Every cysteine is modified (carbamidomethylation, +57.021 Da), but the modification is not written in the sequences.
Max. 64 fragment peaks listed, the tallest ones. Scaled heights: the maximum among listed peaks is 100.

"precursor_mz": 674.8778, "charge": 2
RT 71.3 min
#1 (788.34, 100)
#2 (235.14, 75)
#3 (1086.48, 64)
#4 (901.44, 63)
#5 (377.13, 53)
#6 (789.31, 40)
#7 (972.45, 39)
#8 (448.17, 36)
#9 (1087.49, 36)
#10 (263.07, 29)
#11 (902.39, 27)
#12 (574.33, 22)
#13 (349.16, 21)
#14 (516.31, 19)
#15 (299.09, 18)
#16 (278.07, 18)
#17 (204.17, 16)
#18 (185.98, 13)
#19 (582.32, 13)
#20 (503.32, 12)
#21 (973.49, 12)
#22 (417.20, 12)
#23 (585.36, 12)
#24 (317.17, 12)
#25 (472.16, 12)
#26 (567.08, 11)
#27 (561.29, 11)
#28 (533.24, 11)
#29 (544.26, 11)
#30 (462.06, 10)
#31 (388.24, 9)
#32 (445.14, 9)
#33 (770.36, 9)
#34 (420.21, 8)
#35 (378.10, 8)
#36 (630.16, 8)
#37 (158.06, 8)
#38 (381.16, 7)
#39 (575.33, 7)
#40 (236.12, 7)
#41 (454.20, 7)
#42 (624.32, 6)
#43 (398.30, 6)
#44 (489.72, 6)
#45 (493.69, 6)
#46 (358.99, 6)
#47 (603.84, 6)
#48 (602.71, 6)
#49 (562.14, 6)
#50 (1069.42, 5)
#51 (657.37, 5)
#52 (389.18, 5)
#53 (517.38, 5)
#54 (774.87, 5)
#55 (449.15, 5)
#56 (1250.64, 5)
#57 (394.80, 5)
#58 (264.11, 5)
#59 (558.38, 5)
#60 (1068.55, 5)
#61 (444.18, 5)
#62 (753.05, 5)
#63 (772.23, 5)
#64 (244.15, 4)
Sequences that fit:
1) VYNALLTADALGK (99%)
Modifications: none
Chemical formula: C61H101N15O19
Precursor mass error: +0.9 ppm
Explained intensity: 77%
Backbone bonds with an ion: 9 of 12
Precursor neutral mass: 1347.741 Da
What each peak is: 185.98 = y2-H2O | 204.17 = y2 | 235.14 = a2 | 263.07 = b2 | 299.09 = y3-H2O | 317.17 = y3 | 349.16 = a3 | 358.99 = b3-H2O | 377.13 = b3 | 378.10 = b3+i | 388.24 = y4 | 394.80 = y8^2 | 420.21 = a4 | 448.17 = b4 | 449.15 = b4+i | 503.32 = y5 | 533.24 = a5 | 544.26 = b5-NH3 | 561.29 = b5 | 562.14 = b5+i | 574.33 = y6 | 575.33 = y6+i | 770.36 = y8-H2O | 788.34 = y8 | 789.31 = y8+i | 901.44 = y9 | 902.39 = y9+i | 972.45 = y10 | 973.49 = y10+i | 1068.55 = y11-H2O | 1069.42 = y11-NH3 | 1086.48 = y11 | 1087.49 = y11+i

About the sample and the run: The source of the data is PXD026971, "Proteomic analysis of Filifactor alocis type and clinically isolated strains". Source species: Filifactor alocis. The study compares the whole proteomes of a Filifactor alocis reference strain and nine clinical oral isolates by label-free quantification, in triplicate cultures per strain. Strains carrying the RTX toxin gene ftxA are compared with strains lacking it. Conditions of this sample: material: cells; medium: fastidious anaerobe agar; time: 3 days; extract: tryptic digest (PreOmics iST). The proteins had been digested by trypsin. The measurements used Orbitrap Fusion as the mass spectrometer and HCD for fragmentation. Fragment tolerance: 0.5 m/z.